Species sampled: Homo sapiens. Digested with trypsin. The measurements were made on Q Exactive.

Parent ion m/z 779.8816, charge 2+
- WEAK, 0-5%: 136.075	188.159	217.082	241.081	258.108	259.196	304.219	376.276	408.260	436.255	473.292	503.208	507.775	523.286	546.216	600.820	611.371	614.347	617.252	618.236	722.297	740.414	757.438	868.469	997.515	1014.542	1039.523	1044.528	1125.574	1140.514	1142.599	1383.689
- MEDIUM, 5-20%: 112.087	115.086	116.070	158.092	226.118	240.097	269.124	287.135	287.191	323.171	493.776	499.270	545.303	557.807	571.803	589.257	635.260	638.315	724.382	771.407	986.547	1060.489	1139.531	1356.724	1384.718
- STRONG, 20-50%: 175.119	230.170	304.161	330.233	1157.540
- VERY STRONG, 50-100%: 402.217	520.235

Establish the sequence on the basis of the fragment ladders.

Precursor m/z = 779.8816, charge = 2+, neutral mass = 1557.749 Da.

The y ions, taken from the C-terminus, build up from water plus a proton (19.018):
y1 175.119: +156.101 = R
y2 304.161: +129.042 = E
y4 520.235: +216.074 = tentatively D + T, or E + S, order unknown
y5 635.260: +115.025 = possibly D
y6 722.297: +87.037 = S
y? 1060.489: +338.192 = an unresolved gap
y? 1157.540: +97.051 = P
Step from the final y ion to the whole peptide (MH+): 401.22 = tentatively D + G, after taking off the terminal +229.16, order unknown

Beginning at a proton (1.007), read the b ions from the N-terminus:
b1 287.191: +286.184 = G with the terminal +229.16
b2 402.217: +115.026 = D
b3 499.270: +97.053 = P
b5 724.382: +225.112 = tentatively P + Q, order unknown
b? 1039.523: +315.141 = tentatively E + W, order unknown

Given the precursor mass, the b ion at 724.382 and the y ion at 722.297 break bonds that are 113.08 apart: L/I

Putting the steps together: [TMT6plex]-GDP[225.112]LS[115.025][216.074]ER. This is not a full sequence. L stands for leucine or isoleucine, which have the same mass.

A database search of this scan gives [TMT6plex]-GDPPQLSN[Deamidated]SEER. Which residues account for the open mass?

PQ accounts for the 225.112 gap (calc. 225.111).
N[Deamidated] accounts for the 115.025 gap (calc. 115.027).
SE accounts for the 216.074 gap (calc. 216.075).
The peptide's calculated mass is 1557.747 Da.

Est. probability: 99%
Interpreted peaks:
m/z 112.087: Imm-R-NH3
m/z 158.092: y1-NH3
m/z 175.119: y1
m/z 217.082: SE internal
m/z 226.118: PQ internal
m/z 230.170: intact tag
m/z 259.196: a1
m/z 287.135: y2-NH3
m/z 287.191: b1
m/z 304.161: y2
m/z 323.171: PPQ internal
m/z 402.217: b2
m/z 436.255: PPQL internal
m/z 499.270: b3
m/z 503.208: y4-NH3
m/z 520.235: y4
m/z 523.286: PPQLS internal
m/z 617.252: y5-H2O
m/z 618.236: y5-NH3
m/z 635.260: y5
m/z 638.315: PPQLSN[Deamidated] internal
m/z 722.297: y6
m/z 724.382: b5
m/z 1039.523: b8
m/z 1060.489: y9
m/z 1139.531: y10-H2O
m/z 1140.514: y10-NH3
m/z 1157.540: y10